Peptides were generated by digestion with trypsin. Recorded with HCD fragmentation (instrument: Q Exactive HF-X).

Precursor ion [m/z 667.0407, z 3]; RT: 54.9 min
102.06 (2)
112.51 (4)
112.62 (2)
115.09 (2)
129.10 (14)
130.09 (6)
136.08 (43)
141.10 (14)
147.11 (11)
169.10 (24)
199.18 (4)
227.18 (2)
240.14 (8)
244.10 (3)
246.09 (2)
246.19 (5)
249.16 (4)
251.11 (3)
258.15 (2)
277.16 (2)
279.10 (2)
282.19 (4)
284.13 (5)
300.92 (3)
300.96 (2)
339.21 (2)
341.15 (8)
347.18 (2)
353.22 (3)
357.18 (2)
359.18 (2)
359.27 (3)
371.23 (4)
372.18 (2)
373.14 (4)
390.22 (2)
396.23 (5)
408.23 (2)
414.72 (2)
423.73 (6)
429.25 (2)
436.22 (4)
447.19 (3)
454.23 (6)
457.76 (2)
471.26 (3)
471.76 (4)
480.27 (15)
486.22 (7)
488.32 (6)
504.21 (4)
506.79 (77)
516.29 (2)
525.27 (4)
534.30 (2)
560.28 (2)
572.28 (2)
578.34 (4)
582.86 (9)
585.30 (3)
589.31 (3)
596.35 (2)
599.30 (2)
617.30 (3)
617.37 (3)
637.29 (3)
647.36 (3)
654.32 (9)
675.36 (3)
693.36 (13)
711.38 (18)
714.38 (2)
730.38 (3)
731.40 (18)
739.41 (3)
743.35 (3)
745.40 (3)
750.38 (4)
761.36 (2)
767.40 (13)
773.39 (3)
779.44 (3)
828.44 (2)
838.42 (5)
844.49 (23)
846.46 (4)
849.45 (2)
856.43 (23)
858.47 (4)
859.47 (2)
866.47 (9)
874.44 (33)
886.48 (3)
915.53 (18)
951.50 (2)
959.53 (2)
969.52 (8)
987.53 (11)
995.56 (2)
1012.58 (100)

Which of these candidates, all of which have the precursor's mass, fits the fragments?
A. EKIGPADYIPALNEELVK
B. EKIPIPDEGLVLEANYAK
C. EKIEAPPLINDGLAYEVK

Answer: A
Count the b and y ions that match: 15 for A, 3 for B and 7 for C.

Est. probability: 0.99
Peak identities: 1012.58 y9, 506.79 y9++, 136.08 Imm-Y, 874.44 b8, 169.10 PA internal, 856.43 b8-H2O, 844.49 y7, 915.53 y8, 731.40 y6, 711.38 b7, 129.10 y1-H2O, 141.10 PA-CO internal, 693.36 b7-H2O, 987.53 b9, 147.11 y1, 654.32 PALNEE internal, 969.52 b9-H2O, 240.14 b2-H2O, 341.15 GPAD internal, 486.22 LNEE internal, 130.09 y1-NH3, 488.32 y4, 284.13 PAD internal, 246.19 y2, 396.23 PALN internal, 525.27 PALNE internal, 578.34 b6-H2O, 282.19 IPA internal, 371.23 b3, 373.14 NEE internal, 249.16 YI-CO internal, 353.22 b3-H2O, 244.10 NE internal, 359.27 y3, 251.11 DY-CO internal, 447.19 PADY internal, 258.15 b2, 714.38 y6-NH3, 560.28 PADYI internal, 995.56 y9-NH3, 279.10 DY internal, 596.35 b6, 372.18 EEL internal, 357.18 LNE internal, 347.18 b7-H2O++, 102.06 a1, 339.21 IGPA internal, 277.16 YI internal